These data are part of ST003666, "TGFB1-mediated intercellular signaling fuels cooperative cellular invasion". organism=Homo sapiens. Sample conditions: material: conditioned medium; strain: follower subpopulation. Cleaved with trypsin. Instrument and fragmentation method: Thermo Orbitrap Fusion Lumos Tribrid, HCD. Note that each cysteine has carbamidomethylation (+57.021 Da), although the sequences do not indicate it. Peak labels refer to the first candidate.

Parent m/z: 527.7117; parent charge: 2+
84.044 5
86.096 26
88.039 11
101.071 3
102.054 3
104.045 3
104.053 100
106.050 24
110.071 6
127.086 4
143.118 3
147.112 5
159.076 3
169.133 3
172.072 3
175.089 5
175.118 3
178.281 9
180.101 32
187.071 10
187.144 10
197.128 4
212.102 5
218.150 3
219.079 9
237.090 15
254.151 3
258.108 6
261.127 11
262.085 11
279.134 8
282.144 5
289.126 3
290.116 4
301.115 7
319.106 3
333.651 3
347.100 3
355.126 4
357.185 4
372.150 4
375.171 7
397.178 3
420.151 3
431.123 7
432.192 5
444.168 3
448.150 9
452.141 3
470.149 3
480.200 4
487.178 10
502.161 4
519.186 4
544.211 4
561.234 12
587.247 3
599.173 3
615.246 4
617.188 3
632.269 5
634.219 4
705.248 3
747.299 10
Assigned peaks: 84.044: imm(E-18); 86.096: imm(L/I); 88.039: y1-18; 102.054: imm(E); 104.053: imm(M); 106.050: y1; 159.076: GE-28 internal; 172.072: NG internal; 187.071: GE internal; 197.128: b2-64; 219.079: y2-18; 237.090: y2; 258.108: GEA internal; 261.127: b2; 262.085: M(ox)N internal; 290.116: y3-18; 301.115: NGE internal; 319.106: M(ox)NG internal; 372.150: NGEA internal; 375.171: b3; 432.192: b4; 448.150: M(ox)NGE internal; 544.211: b5-17; 561.234: b5; 615.246: b6-17; 632.269: b6; 747.299: b7
Shortlist:
  IM(ox)NGEADAMS: high
Mass error: -1.8 ppm | Share of listed intensity explained: 62% | Backbone bonds with an ion: 8 of 9 | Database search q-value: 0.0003 | Organism: Homo sapiens | Neutral mass: 1053.409 Da | Stretches of unproven order: I1-M2